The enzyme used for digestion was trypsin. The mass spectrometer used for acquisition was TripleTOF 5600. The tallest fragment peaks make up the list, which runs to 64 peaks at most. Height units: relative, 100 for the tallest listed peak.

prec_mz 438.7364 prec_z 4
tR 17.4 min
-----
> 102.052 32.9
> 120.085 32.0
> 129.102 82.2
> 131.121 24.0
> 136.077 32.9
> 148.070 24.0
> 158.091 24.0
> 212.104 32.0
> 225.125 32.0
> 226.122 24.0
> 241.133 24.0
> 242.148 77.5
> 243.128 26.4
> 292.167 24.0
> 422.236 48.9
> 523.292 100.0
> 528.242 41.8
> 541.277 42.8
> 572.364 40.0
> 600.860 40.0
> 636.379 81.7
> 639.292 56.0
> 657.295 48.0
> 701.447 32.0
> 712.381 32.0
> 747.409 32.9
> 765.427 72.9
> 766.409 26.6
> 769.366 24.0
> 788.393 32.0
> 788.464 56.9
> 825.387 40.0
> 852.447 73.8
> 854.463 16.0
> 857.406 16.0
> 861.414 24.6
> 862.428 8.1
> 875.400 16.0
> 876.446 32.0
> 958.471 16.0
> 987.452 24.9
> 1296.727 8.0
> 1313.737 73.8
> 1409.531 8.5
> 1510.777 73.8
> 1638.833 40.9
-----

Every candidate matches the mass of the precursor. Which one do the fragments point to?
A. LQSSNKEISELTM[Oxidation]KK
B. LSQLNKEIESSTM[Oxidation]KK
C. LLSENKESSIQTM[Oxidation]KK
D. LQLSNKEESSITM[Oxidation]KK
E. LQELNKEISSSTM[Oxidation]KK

A, namely LQSSNKEISELTM[Oxidation]KK. Compare the matched b and y ions: 9 for A, 4 for B, 3 for C, 6 for D and 5 for E.

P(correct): 0.99
Annotation: 129.10 [y1-H2O], 225.13 [b2-NH3], 242.15 [b2], 422.24 [y3], 523.29 [y4], 636.38 [y5], 712.38 [y12++], 747.41 [y6-H2O], 765.43 [y6], 852.45 [y7], 1510.78 [y13], 1638.83 [y14]